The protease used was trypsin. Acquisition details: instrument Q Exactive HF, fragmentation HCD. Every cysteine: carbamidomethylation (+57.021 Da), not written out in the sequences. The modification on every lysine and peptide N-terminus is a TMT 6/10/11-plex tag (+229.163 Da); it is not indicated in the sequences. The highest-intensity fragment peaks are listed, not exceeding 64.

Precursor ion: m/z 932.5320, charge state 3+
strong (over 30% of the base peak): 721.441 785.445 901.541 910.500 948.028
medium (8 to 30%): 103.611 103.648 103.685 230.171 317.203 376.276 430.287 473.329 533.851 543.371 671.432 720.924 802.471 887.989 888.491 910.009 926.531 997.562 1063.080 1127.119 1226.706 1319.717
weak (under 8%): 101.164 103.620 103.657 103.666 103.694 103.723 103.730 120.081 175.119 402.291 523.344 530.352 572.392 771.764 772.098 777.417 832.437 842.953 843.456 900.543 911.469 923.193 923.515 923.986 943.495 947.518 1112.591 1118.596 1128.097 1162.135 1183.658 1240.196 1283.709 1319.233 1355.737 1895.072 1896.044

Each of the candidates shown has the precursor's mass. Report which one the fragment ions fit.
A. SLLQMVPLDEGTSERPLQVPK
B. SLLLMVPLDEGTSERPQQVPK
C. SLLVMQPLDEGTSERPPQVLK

A, peptide SLLQMVPLDEGTSERPLQVPK. Matched b and y ion counts: 24 for A, 11 for B and 17 for C.

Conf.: 0.99
Fragment matches: {"230.17": "tag ion", "317.20": "b1", "376.28": "y1", "402.29": "a2", "430.29": "b2", "473.33": "y2", "533.85": "y7²⁺", "543.37": "b3", "572.39": "y3", "671.43": "b4", "720.92": "y11²⁺", "785.45": "y12²⁺", "802.47": "b5", "842.95": "y13²⁺", "843.46": "y13²⁺ 13C", "901.54": "b6", "926.53": "parent-H2O³⁺", "943.50": "b15²⁺", "948.03": "y15²⁺", "997.56": "y16²⁺", "1063.08": "y17²⁺", "1112.59": "b18²⁺", "1118.60": "y18-NH3²⁺", "1127.12": "y18²⁺", "1162.14": "b19²⁺", "1183.66": "y19²⁺", "1226.71": "b9", "1240.20": "y20²⁺", "1355.74": "b10"}